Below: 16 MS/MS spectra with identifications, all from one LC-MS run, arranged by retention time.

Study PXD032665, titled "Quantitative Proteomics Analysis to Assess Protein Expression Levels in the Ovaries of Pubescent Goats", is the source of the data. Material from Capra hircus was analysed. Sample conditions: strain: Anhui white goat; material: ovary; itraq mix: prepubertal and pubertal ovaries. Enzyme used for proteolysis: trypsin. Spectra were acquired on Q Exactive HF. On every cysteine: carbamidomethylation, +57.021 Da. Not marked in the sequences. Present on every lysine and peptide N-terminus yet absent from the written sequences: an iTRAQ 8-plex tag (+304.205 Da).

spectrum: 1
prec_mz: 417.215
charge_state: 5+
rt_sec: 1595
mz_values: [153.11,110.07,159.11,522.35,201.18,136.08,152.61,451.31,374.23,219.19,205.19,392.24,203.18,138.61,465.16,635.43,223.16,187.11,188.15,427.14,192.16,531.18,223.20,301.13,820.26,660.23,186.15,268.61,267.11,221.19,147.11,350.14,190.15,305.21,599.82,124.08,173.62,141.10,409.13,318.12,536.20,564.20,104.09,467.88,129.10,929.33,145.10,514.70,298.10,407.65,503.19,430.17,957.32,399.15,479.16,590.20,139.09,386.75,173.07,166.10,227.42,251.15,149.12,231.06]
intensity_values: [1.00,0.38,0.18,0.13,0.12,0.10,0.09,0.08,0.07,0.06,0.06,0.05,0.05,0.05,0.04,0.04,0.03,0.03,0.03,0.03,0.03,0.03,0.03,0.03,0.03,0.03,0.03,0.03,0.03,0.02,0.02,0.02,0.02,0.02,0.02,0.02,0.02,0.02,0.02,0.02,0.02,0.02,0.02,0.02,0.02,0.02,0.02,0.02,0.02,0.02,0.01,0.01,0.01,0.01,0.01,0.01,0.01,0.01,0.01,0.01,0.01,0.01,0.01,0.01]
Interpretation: SVDDYHECHLAK [99%]
Assignments: 451.31 (y1+), 522.35 (y2+), 635.43 (y3+), 386.75 (y4++), 599.82 (y7++), 392.24 (b1+), 409.13 (int HEC-H2O), 427.14 (int HEC), 430.17 (int YHE), 590.20 (int YHEC), 110.07 (imm(H)), 136.08 (imm(Y)), 305.21 (cleaved tag)

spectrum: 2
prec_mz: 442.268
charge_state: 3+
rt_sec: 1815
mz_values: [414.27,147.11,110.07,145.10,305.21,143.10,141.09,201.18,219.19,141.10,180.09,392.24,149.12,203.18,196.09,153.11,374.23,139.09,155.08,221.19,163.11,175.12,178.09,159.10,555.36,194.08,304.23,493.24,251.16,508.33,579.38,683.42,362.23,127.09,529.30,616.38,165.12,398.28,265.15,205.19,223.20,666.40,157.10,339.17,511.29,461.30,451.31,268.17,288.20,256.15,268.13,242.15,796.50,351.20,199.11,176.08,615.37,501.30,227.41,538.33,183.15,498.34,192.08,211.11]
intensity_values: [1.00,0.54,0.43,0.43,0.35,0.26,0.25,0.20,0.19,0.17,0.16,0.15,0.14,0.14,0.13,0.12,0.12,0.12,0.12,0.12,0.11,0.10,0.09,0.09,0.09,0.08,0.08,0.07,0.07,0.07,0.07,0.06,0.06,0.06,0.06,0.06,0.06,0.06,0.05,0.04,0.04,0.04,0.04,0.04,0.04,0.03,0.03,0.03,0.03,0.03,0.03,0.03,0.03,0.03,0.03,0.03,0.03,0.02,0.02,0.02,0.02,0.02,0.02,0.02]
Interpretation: SHLQGPILR [99%]
Assignments: 175.12 (y1+), 288.20 (y2+), 498.34 (y4+), 555.36 (y5+), 683.42 (y6+), 796.50 (y7+), 392.24 (b1+), 529.30 (b2+), 265.15 (b2++), 538.33 (y5-NH3+), 666.40 (y6-NH3+), 511.29 (b2-H2O+), 256.15 (b2-H2O++), 501.30 (a2+), 110.07 (imm(H))

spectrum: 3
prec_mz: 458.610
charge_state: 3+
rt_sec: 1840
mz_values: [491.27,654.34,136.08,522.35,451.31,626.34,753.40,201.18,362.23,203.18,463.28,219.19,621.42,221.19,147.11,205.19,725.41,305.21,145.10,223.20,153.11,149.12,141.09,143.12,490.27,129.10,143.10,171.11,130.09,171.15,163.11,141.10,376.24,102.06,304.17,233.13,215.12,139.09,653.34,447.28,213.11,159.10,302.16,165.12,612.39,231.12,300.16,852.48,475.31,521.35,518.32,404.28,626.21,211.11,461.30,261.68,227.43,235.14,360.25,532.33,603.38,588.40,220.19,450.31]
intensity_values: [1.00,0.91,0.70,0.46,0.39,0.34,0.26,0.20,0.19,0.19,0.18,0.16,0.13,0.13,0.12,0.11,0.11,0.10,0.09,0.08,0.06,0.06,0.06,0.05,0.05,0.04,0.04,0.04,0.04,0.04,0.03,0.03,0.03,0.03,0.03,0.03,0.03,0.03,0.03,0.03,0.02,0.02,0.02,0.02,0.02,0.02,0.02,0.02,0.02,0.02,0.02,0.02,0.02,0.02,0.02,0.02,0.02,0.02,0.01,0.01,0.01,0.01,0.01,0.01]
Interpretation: GEYVVAK [99%]
Assignments: 451.31 (y1+), 522.35 (y2+), 261.68 (y2++), 621.42 (y3+), 362.23 (b1+), 491.27 (b2+), 654.34 (b3+), 753.40 (b4+), 852.48 (b5+), 463.28 (a2+), 626.34 (a3+), 725.41 (a4+), 171.11 (int VA), 102.06 (imm(E)), 136.08 (imm(Y)), 305.21 (cleaved tag)

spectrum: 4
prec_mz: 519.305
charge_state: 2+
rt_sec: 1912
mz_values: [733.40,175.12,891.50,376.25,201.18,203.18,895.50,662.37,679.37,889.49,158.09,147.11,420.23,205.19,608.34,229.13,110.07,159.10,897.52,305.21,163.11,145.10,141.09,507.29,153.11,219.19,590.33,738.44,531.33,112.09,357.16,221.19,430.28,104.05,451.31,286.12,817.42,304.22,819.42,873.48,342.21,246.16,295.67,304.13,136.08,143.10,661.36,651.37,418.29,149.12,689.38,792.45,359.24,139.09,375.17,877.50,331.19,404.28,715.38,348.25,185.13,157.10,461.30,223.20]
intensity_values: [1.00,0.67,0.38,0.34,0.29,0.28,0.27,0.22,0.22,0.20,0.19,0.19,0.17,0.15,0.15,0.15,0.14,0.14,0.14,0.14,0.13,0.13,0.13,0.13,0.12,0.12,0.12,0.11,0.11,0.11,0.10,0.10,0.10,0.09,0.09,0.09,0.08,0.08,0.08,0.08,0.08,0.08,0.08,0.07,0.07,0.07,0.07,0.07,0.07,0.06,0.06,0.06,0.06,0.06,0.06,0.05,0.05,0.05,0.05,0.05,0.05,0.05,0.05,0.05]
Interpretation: AMTALAR [99%]
Assignments: 175.12 (y1+), 246.16 (y2+), 359.24 (y3+), 430.28 (y4+), 531.33 (y5+), 662.37 (y6+), 376.25 (b1+), 507.29 (b2+), 608.34 (b3+), 679.37 (b4+), 792.45 (b5+), 158.09 (y1-NH3+), 229.13 (y2-NH3+), 342.21 (y3-NH3+), 590.33 (b3-H2O+), 661.36 (b4-H2O+), 348.25 (a1+), 286.12 (int MTA-H2O), 304.13 (int MTA), 104.05 (imm(M)), 112.09 (imm(R-NH3))

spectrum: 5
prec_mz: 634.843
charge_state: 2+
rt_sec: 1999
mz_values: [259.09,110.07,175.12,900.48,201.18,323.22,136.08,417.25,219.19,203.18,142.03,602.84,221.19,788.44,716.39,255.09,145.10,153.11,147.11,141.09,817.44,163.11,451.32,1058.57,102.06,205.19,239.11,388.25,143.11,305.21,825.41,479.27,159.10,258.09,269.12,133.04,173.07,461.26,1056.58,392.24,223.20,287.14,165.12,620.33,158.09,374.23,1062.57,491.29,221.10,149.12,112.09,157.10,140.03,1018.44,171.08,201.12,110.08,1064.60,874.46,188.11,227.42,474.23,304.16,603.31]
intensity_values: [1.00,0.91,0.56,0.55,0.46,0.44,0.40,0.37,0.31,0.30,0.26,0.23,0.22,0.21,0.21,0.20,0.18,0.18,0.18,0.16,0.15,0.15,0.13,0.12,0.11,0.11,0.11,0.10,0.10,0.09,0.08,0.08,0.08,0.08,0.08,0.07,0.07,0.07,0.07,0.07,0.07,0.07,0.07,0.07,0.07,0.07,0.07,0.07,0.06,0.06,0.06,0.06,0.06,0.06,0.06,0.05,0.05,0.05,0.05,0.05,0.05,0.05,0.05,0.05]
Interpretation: M(+15.99)TLADIER [90%]
Assignments: 175.12 (y1+), 304.16 (y2+), 417.25 (y3+), 603.31 (y5+), 716.39 (y6+), 817.44 (y7+), 158.09 (y1-NH3+), 287.14 (y2-NH3+), 788.44 (b5-CH4SO+), 602.84 (precursor-CH4SO++), 102.06 (imm(E)), 112.09 (imm(R-NH3)), 305.21 (cleaved tag)

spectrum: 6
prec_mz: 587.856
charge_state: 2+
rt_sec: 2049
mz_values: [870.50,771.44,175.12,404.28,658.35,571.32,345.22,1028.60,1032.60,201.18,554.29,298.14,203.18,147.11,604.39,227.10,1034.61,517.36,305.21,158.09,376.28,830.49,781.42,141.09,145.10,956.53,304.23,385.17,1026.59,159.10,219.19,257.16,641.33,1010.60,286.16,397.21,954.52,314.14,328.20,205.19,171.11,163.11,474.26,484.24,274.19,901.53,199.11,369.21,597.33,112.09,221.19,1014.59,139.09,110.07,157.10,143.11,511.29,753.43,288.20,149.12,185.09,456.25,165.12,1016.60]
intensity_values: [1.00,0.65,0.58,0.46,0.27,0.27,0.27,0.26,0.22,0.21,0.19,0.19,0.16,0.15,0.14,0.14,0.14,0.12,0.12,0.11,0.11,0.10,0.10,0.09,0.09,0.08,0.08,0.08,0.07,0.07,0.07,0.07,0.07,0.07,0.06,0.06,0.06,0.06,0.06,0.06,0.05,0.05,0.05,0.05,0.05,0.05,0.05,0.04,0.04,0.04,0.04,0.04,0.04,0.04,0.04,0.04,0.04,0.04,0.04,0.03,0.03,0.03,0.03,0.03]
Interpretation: VLSPEAVR [99%]
Assignments: 175.12 (y1+), 274.19 (y2+), 345.22 (y3+), 474.26 (y4+), 571.32 (y5+), 286.16 (y5++), 658.35 (y6+), 771.44 (y7+), 404.28 (b1+), 517.36 (b2+), 604.39 (b3+), 830.49 (b5+), 901.53 (b6+), 158.09 (y1-NH3+), 257.16 (y2-NH3+), 328.20 (y3-NH3+), 554.29 (y5-NH3+), 641.33 (y6-NH3+), 753.43 (y7-H2O+), 376.28 (a1+), 157.10 (int SP-CO), 171.11 (int AV), 185.09 (int SP), 199.11 (int PE-CO), 227.10 (int PE), 298.14 (int PEA), 314.14 (int SPE), 385.17 (int SPEA), 397.21 (int PEAV), 112.09 (imm(R-NH3))

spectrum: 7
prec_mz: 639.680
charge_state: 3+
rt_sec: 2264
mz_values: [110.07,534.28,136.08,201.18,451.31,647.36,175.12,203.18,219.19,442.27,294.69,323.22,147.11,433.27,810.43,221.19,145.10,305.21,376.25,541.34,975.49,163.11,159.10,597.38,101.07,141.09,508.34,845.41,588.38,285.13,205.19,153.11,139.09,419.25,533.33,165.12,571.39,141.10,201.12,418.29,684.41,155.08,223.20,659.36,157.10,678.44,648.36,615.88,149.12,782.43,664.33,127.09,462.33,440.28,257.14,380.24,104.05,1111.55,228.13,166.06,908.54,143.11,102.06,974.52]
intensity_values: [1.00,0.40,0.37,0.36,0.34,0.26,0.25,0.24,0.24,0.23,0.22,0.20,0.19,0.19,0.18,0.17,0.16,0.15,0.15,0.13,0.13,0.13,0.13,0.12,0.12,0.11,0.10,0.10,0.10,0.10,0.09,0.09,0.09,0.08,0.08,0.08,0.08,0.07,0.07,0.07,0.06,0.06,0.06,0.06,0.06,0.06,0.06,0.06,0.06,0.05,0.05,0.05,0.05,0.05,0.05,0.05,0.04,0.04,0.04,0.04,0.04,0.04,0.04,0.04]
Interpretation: NDLYVSDAFHK [99%]
Assignments: 451.31 (y1+), 588.38 (y2+), 294.69 (y2++), 419.25 (b1+), 534.28 (b2+), 647.36 (b3+), 810.43 (b4+), 1111.55 (b7+), 782.43 (a4+), 110.07 (imm(H)), 136.08 (imm(Y)), 305.21 (cleaved tag)

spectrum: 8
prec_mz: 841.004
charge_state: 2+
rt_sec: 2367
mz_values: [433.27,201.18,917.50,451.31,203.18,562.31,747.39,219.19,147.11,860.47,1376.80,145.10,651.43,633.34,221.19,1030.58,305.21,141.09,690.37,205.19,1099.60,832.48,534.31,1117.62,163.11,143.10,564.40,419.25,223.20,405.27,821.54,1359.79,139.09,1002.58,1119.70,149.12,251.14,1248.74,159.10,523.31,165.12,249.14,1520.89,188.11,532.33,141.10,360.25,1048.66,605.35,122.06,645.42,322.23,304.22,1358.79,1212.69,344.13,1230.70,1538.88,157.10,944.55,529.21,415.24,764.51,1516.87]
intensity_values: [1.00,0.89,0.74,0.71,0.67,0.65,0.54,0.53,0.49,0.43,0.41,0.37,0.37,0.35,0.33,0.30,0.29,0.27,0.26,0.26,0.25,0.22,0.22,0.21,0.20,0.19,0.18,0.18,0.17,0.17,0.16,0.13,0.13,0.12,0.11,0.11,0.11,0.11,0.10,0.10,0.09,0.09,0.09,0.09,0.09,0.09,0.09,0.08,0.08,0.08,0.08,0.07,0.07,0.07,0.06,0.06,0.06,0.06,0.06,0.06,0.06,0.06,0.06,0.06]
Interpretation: QEAGGLGISIK [99%]
Assignments: 451.31 (y1+), 564.40 (y2+), 651.43 (y3+), 764.51 (y4+), 821.54 (y5+), 1048.66 (y8+), 1119.70 (y9+), 1248.74 (y10+), 433.27 (b1+), 562.31 (b2+), 633.34 (b3+), 690.37 (b4+), 747.39 (b5+), 860.47 (b6+), 917.50 (b7+), 1030.58 (b8+), 1117.62 (b9+), 1230.70 (b10+), 1099.60 (b9-H2O+), 1212.69 (b10-H2O+), 405.27 (a1+), 534.31 (a2+), 605.35 (a3+), 1002.58 (a8+), 832.48 (precursor-NH3++)

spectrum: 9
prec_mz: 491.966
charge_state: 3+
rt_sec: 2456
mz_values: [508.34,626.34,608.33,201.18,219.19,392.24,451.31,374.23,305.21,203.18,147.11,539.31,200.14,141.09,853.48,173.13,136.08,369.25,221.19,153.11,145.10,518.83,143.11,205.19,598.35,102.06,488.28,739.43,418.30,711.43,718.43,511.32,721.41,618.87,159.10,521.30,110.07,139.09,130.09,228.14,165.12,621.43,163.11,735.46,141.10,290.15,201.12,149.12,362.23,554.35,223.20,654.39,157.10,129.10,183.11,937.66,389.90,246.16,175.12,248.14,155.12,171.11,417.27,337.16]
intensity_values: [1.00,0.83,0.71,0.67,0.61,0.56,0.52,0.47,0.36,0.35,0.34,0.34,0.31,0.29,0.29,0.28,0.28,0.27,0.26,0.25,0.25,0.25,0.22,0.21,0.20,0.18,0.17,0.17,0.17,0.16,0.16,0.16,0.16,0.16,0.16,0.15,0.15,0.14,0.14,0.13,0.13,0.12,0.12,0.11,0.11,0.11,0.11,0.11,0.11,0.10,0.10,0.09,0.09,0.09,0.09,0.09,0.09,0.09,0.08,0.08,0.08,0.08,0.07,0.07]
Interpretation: SFSLNLGK [99%]
Assignments: 451.31 (y1+), 508.34 (y2+), 621.43 (y3+), 735.46 (y4+), 392.24 (b1+), 539.31 (b2+), 626.34 (b3+), 739.43 (b4+), 853.48 (b5+), 246.16 (y2-NH3++), 718.43 (y4-NH3+), 521.30 (b2-H2O+), 608.33 (b3-H2O+), 721.41 (b4-H2O+), 511.32 (a2+), 598.35 (a3+), 711.43 (a4+), 305.21 (cleaved tag)

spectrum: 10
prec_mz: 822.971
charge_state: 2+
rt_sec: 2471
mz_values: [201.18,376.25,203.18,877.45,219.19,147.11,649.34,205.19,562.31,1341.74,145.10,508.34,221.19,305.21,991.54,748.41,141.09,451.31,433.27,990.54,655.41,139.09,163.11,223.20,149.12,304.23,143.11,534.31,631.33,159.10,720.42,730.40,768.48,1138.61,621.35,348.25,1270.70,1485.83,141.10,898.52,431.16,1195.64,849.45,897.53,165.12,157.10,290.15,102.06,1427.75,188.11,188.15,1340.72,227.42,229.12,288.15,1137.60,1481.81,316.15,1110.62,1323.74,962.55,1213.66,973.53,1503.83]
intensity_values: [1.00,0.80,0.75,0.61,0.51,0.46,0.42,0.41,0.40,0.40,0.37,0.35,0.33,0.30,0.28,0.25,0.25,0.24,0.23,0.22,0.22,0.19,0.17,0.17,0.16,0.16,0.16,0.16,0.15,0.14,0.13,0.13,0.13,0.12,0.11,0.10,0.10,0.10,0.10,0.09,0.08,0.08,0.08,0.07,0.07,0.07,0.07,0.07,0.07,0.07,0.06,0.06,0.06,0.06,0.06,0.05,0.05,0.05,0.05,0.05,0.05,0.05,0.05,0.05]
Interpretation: AGESVELFGK [99%]
Assignments: 451.31 (y1+), 508.34 (y2+), 655.41 (y3+), 768.48 (y4+), 897.53 (y5+), 376.25 (b1+), 433.27 (b2+), 562.31 (b3+), 649.34 (b4+), 748.41 (b5+), 877.45 (b6+), 990.54 (b7+), 1137.60 (b8+), 1195.64 (y8-NH3+), 631.33 (b4-H2O+), 730.40 (b5-H2O+), 348.25 (a1+), 534.31 (a3+), 621.35 (a4+), 720.42 (a5+), 849.45 (a6+), 102.06 (imm(E))

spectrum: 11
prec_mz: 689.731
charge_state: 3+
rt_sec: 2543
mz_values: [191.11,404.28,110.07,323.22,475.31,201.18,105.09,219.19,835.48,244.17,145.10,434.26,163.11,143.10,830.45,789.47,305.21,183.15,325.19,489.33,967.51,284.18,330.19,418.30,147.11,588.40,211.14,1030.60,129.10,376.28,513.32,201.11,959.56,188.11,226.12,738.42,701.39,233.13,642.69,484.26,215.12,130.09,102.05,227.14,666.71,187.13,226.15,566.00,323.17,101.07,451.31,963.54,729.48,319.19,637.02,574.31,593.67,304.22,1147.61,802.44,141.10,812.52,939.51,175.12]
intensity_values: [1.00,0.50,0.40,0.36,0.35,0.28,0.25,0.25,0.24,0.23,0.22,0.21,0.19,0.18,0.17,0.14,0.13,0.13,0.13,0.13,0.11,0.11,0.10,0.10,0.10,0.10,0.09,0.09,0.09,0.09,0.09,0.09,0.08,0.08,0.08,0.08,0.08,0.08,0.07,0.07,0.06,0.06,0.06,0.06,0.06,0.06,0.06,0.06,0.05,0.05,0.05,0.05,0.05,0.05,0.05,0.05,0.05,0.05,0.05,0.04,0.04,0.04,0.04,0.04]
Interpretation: IAVSNITTQPPQPGAIR [90%]
Assignments: 175.12 (y1+), 513.32 (y5+), 738.42 (y7+), 835.48 (y8+), 963.54 (y9+), 418.30 (b1+), 489.33 (b2+), 588.40 (b3+), 789.47 (b5+), 1147.61 (y11-H2O+), 574.31 (y11-H2O++), 101.07 (imm(Q))

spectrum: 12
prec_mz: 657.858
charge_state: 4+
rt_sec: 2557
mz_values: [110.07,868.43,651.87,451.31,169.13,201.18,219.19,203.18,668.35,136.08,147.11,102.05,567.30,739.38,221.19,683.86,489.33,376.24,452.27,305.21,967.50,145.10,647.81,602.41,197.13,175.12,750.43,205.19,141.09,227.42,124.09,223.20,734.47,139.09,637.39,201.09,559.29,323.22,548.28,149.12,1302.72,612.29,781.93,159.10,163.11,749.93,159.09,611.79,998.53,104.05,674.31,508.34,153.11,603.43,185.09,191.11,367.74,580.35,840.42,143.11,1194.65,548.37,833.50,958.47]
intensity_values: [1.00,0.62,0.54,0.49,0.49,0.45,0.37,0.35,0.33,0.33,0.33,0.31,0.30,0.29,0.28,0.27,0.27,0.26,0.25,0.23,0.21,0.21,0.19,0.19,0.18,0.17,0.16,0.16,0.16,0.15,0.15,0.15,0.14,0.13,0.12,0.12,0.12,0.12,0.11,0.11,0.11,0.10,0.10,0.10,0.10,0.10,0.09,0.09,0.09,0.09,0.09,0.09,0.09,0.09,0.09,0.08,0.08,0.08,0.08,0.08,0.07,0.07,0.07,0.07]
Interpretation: FSEAEVVPVPVKDM(+15.99)ETAR [90%]
Assignments: 175.12 (y1+), 683.86 (y9++), 781.93 (y11++), 668.35 (b3+), 739.38 (b4+), 868.43 (b5+), 967.50 (b6+), 559.29 (y5-CH4SO+), 674.31 (y6-CH4SO+), 1302.72 (y9-CH4SO+), 651.87 (y9-CH4SO++), 749.93 (y11-CH4SO++), 102.05 (imm(E)), 104.05 (imm(M)), 750.43 (y11-CH4SO++ isotope)

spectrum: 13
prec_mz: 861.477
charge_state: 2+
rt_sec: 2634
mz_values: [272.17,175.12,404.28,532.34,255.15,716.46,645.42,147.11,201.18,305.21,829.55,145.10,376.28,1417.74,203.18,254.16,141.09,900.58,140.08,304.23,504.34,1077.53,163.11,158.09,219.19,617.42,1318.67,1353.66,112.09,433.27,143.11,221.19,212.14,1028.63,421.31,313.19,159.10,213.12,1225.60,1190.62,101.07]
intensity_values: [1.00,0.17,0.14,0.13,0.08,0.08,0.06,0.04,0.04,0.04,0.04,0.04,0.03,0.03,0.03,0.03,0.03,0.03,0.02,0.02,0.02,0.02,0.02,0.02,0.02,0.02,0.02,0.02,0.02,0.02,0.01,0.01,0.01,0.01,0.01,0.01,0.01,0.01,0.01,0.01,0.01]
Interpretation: VQIALAQYSGDPR [99%]
Assignments: 175.12 (y1+), 272.17 (y2+), 1077.53 (y10+), 1190.62 (y11+), 1318.67 (y12+), 404.28 (b1+), 532.34 (b2+), 645.42 (b3+), 716.46 (b4+), 829.55 (b5+), 900.58 (b6+), 1028.63 (b7+), 158.09 (y1-NH3+), 254.16 (y2-H2O+), 255.15 (y2-NH3+), 376.28 (a1+), 504.34 (a2+), 617.42 (a3+), 313.19 (int QIA), 101.07 (imm(Q)), 112.09 (imm(R-NH3)), 305.21 (cleaved tag)

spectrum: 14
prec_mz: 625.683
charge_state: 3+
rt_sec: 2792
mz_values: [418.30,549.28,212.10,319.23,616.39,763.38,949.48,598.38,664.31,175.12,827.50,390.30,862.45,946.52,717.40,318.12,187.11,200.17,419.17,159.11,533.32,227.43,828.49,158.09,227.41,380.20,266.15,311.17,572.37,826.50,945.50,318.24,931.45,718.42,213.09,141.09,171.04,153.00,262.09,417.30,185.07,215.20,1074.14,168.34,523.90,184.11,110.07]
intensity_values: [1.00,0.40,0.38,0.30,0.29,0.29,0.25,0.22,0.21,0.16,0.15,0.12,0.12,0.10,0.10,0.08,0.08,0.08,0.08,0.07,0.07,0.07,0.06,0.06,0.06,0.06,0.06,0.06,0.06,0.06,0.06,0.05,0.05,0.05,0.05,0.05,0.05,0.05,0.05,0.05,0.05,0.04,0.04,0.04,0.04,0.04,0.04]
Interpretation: IPTPNVSVVDLTCR [99%]
Assignments: 175.12 (y1+), 549.28 (y4+), 664.31 (y5+), 763.38 (y6+), 862.45 (y7+), 949.48 (y8+), 418.30 (b1+), 616.39 (b3+), 827.50 (b5+), 158.09 (y1-NH3+), 318.12 (y2-NH3+), 419.17 (y3-NH3+), 598.38 (b3-H2O+), 390.30 (a1+), 159.11 (int VS-CO), 184.11 (int PN-CO), 187.11 (int VS), 212.10 (int PN), 262.09 (int TC), 311.17 (int PNV)

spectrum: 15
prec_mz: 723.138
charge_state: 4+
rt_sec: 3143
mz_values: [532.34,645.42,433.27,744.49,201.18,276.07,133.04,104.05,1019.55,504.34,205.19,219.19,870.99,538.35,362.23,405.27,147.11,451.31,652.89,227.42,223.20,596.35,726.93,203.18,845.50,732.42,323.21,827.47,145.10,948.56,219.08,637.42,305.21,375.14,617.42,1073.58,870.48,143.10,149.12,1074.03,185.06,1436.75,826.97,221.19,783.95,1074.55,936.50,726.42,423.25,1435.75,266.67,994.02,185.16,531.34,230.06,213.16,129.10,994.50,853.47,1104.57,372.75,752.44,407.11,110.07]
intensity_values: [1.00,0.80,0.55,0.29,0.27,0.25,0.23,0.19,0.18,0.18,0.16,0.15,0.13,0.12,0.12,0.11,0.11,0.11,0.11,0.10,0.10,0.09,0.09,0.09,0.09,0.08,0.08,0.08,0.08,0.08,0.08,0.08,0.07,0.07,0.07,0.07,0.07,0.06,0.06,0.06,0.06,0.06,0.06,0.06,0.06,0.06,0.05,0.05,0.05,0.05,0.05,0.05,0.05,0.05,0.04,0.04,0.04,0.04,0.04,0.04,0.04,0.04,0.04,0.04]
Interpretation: GAVLVCDMSSNFLSRPVDVSK [99%]
Assignments: 451.31 (y1+), 538.35 (y2+), 637.42 (y3+), 752.44 (y4+), 948.56 (y6+), 596.35 (y8++), 652.89 (y9++), 726.42 (y10++), 826.97 (y12++), 870.48 (y13++), 362.23 (b1+), 433.27 (b2+), 532.34 (b3+), 645.42 (b4+), 744.49 (b5+), 1019.55 (b7+), 405.27 (a2+), 504.34 (a3+), 617.42 (a4+), 219.08 (int MS), 276.07 (int CD), 407.11 (int CDM), 104.05 (imm(M)), 133.04 (imm(C(cam))), 305.21 (cleaved tag), 827.47 (y12++ isotope), 870.99 (y13++ isotope)

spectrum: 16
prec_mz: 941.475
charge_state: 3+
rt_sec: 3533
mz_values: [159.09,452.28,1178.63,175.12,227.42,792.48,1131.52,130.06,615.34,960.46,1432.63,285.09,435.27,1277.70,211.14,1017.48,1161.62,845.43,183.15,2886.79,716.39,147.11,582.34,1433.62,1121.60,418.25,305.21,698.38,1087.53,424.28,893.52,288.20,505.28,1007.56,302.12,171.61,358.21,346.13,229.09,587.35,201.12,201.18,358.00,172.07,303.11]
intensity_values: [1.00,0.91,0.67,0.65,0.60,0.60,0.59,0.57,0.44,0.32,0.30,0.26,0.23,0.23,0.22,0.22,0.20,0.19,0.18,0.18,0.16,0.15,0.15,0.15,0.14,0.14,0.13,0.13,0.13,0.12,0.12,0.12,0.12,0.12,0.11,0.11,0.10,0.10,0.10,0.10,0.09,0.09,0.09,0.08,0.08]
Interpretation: FYTEDGNWDLVGNNTPIFFIR [99%]
Assignments: 175.12 (y1+), 288.20 (y2+), 435.27 (y3+), 582.34 (y4+), 792.48 (y6+), 893.52 (y7+), 1007.56 (y8+), 1121.60 (y9+), 1178.63 (y10+), 1277.70 (y11+), 452.28 (b1+), 615.34 (b2+), 716.39 (b3+), 845.43 (b4+), 960.46 (b5+), 1017.48 (b6+), 1131.52 (b7+), 1432.63 (b9+), 418.25 (y3-NH3+), 1161.62 (y10-NH3+), 698.38 (b3-H2O+), 424.28 (a1+), 587.35 (a2+), 172.07 (int GN), 183.15 (int PI-CO), 211.14 (int PI), 229.09 (int NN), 302.12 (int WD), 346.13 (int TED), 358.21 (int PIF), 505.28 (int PIFF), 159.09 (imm(W)), 305.21 (cleaved tag)